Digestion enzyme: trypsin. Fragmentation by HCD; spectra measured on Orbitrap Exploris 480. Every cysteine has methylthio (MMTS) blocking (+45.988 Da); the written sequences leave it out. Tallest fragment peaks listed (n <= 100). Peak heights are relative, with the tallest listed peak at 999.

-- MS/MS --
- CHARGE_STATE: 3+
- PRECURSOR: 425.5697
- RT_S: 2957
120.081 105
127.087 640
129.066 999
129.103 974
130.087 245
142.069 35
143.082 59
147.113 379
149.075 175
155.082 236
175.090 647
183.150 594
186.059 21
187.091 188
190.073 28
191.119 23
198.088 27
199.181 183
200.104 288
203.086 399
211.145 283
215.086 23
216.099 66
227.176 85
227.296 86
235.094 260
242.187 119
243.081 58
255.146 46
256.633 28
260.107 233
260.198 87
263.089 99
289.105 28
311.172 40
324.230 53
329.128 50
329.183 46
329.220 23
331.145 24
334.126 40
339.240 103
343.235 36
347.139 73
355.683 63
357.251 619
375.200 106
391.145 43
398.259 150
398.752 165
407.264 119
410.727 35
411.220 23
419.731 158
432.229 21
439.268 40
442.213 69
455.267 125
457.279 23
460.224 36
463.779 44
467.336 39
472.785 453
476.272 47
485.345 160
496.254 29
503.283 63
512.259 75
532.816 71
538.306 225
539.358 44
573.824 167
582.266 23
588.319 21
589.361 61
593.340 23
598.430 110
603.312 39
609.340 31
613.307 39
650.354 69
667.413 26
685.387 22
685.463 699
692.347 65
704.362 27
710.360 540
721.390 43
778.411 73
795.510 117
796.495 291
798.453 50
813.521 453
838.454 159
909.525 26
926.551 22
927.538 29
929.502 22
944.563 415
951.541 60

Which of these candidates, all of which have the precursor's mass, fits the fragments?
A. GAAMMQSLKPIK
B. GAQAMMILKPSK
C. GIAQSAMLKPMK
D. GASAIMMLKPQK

A, that is, GAAMMQSLKPIK.

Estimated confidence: 99%
Annotation:
y1	147.11
y2	260.20
y3	357.25
y4	485.35
y5	598.43
y6	685.46
y6++	343.24
y7	813.52
y7++	407.26
y8	944.56
y8++	472.79
y9++	538.31
y10++	573.82
y11++	609.34
b2	129.07
b3	200.10
b4	331.15
y1-H2O	129.10
y1-NH3	130.09
y2-H2O	242.19
y3-H2O	339.24
y4-H2O	467.34
y7-H2O	795.51
y7-NH3	796.50
y7-H2O++	398.26
y7-NH3++	398.75
y8-H2O	926.55
y8-NH3	927.54
y8-H2O++	463.78
internal-AA	143.08
internal-AM-CO	175.09
internal-PI-CO	183.15
internal-QS-H2O	198.09
internal-AM	203.09
internal-PI	211.15
internal-QS	216.10
internal-MM-CO	235.09
internal-MQ	260.11
internal-MM	263.09
internal-QSL-H2O	311.17
internal-MQS-H2O	329.13
internal-QSL	329.18
internal-SLK	329.22
internal-AMM	334.13
internal-MQS	347.14
internal-MMQ	391.15
internal-QSLK	457.28
internal-MQSL	460.22